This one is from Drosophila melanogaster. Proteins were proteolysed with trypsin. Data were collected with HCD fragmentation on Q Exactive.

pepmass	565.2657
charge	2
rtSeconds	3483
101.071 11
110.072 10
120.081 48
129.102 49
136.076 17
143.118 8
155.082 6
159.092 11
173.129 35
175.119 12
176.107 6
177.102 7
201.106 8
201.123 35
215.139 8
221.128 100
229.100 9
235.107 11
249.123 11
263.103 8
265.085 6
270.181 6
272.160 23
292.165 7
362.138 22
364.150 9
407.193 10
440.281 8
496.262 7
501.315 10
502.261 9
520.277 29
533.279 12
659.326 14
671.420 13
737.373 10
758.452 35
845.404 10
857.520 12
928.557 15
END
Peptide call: TFDYKIPMD (0.25)
Fragment matches:
- imm(F), 120.081
- imm(Y), 136.076
- a2, 221.128
- b2, 249.123
- y2, 265.085
- y3, 362.138
- b3, 364.150
- DYK internal, 407.193
- DYKI internal, 520.277